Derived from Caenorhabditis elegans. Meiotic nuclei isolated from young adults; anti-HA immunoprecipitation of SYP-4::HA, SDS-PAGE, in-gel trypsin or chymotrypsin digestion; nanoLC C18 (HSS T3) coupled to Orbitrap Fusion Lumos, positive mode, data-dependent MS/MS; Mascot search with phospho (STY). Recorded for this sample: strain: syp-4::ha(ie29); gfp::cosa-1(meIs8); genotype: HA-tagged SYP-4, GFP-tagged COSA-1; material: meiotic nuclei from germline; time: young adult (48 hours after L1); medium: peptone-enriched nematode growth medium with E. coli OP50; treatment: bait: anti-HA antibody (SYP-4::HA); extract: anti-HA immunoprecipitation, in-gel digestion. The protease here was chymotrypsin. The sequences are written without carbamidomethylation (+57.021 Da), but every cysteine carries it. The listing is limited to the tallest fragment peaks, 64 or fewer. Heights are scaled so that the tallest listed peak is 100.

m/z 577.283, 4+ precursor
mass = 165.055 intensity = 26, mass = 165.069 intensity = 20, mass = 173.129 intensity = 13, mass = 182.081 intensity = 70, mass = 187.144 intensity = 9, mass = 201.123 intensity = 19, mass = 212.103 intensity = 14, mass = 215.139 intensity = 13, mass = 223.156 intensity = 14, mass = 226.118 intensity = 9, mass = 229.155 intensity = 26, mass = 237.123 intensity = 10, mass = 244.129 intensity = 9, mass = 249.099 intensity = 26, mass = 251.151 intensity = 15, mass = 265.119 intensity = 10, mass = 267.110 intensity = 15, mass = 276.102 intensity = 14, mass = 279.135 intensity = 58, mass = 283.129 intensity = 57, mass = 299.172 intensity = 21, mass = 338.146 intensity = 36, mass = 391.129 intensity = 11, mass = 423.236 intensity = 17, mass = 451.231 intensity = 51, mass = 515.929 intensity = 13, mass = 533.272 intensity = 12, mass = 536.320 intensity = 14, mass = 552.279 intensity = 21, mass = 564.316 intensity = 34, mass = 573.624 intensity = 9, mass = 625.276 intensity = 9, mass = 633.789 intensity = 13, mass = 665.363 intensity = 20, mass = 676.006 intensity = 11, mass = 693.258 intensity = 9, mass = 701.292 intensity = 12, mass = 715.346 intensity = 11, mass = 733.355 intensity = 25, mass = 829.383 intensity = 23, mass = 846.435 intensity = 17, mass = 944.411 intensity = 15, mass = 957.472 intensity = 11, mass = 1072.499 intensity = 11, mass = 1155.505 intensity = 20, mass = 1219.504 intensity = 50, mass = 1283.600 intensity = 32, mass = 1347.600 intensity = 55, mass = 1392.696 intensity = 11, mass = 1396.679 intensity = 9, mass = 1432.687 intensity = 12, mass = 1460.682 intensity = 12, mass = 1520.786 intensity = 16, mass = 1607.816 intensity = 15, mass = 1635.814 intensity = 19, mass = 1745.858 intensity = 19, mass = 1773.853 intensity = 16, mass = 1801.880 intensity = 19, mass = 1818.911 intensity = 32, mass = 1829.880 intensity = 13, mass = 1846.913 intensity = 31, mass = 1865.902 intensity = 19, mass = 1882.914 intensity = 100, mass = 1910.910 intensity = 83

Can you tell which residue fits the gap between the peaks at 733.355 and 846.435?
Delta = 113.080; match: leucine or isoleucine (L/I) (residue mass 113.084).

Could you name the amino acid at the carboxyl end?
Tyrosine [Y].

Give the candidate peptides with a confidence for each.
M(ox)QDKADRENDKILAEHITY 99%

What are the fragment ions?
182.081 -> y1, 212.103 -> b2-CH4SO, 265.119 -> y2-H2O, 276.102 -> b2, 283.129 -> y2, 338.146 -> int AEH, 391.129 -> b3, 451.231 -> int LAEH, 533.272 -> y4, 715.346 -> y6-H2O, 733.355 -> y6, 846.435 -> y7, 1155.505 -> b10-CH4SO, 1219.504 -> b10, 1283.600 -> b11-CH4SO, 1347.600 -> b11, 1396.679 -> b12-CH4SO, 1432.687 -> a12, 1460.682 -> b12, 1745.858 -> a15, 1773.853 -> b15, 1846.913 -> b16-CH4SO, 1882.914 -> a16, 1910.910 -> b16

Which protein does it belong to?
DNA replication licensing factor MCM7 (mcm-7, O16297), residues 530 to 548.